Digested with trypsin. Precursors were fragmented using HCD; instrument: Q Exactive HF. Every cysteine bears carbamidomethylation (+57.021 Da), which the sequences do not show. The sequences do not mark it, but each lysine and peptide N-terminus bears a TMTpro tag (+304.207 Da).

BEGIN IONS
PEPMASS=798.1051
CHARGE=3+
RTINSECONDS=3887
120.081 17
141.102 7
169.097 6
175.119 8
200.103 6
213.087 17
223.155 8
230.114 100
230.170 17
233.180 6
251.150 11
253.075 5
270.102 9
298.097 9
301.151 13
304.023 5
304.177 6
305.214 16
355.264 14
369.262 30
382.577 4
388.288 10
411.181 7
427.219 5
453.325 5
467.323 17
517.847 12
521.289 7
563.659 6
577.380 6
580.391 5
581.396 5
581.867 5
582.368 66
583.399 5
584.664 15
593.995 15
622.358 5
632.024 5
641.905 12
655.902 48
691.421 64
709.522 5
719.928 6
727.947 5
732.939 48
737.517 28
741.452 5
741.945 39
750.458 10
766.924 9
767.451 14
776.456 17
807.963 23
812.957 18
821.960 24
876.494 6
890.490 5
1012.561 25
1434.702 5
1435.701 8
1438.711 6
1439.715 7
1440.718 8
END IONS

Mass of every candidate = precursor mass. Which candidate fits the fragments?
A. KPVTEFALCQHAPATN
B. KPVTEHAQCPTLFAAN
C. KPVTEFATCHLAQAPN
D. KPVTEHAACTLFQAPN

Option C: KPVTEFATCHLAQAPN.

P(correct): 99%
Peaks accounted for:
120.081 F immonium
141.102 internal AP-CO
169.097 internal AP
200.103 internal AQ
213.087 y2-NH3+
223.155 internal HL-CO
230.114 y2+
251.150 internal HL
270.102 internal CH-CO
298.097 internal CH
301.151 y3+
305.214 intact tag
369.262 b1++
411.181 internal CHL
427.219 internal PVTE
467.323 b3++
517.847 b4++
582.368 b5++
655.902 b6++
691.421 b7++
709.522 a1+
732.939 b8-H2O++
737.517 b1+
741.945 b8++
812.957 b9-H2O++
821.960 b9++
890.490 b10++